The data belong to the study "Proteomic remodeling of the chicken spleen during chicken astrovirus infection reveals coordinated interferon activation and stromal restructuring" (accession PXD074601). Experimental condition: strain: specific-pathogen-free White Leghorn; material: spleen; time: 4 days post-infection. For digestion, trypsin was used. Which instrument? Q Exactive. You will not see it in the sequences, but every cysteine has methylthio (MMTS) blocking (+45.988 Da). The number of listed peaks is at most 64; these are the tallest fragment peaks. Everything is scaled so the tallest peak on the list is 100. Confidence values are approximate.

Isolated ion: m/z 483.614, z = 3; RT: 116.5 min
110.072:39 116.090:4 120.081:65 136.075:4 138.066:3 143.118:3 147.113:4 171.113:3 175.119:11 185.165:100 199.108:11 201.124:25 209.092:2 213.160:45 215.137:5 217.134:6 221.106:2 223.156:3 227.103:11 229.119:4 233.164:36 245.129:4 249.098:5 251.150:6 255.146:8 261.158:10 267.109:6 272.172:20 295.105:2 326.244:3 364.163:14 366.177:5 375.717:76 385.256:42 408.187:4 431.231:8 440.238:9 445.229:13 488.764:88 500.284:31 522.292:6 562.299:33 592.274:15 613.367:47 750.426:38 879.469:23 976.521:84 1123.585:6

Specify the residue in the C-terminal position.
Arginine (R).

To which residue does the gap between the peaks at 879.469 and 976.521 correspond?
Observed 97.052, residue mass 97.053, matched to proline (P).

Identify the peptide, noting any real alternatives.
#1 IVIFPEHLDIPR [99%]

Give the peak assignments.
y(1) = 175.119; y(2) = 272.172; y(3) = 385.256; y(4) = 500.284; y(5) = 613.367; y(6) = 750.426; y(6)++ = 375.717; y(7) = 879.469; y(7)++ = 440.238; y(8) = 976.521; y(8)++ = 488.764; y(9) = 1123.585; y(9)++ = 562.299; b(2) = 213.160; b(3) = 326.244; y(2)-NH3 = 255.146; y(7)-H2O++ = 431.231; a(2) = 185.165; int. PE-CO = 199.108; int. LD-CO = 201.124; int. PE-H2O = 209.092; int. FP-CO = 217.134; int. HL-CO = 223.156; int. PE = 227.103; int. LD = 229.119; int. IF-CO = 233.164; int. FP = 245.129; int. EH-H2O = 249.098; int. HL = 251.150; int. IF = 261.158; int. EH = 267.109; int. PEH = 364.163; int. HLD = 366.177; int. PEHLD = 592.274; Imm-H = 110.072; Imm-F = 120.081

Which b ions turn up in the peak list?
b2 and b3.

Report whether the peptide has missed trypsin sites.
No missed sites.

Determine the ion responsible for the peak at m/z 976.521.
At m/z 976.521: y(8), corresponding to the last 8 residues (PEHLDIPR), charge 1+.